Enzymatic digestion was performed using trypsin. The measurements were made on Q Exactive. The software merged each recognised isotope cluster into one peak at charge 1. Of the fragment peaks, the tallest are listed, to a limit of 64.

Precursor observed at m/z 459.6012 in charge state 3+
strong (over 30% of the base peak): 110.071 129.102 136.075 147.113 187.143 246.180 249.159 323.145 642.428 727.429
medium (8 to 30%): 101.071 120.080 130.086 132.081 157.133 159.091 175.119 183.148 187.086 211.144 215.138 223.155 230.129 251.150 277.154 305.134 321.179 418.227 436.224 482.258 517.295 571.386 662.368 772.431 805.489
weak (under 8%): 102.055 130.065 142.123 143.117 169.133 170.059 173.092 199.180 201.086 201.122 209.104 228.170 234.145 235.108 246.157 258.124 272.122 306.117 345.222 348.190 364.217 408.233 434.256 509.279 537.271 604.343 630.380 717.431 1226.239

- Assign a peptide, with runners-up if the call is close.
  * TINAHIPIVGDVK (confidence 99%)

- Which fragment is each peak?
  [(187.14, "a2"), (110.07, "H immonium"), (727.43, "y7"), (246.18, "y2"), (323.15, "internal NAH"), (147.11, "y1"), (129.10, "y1-H2O"), (517.30, "y5"), (130.09, "y1-NH3"), (482.26, "internal PIVGD"), (418.23, "y4"), (215.14, "b2"), (272.12, "internal VGD"), (509.28, "a5"), (630.38, "y6"), (537.27, "b5"), (228.17, "y2-H2O"), (364.22, "y7++")]

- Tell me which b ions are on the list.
  b2 and b5.

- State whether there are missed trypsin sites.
  No missed cleavages.

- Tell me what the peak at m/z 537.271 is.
  At m/z 537.271 the ion is b5, which denotes the first 5 residues (TINAH), charge 1+.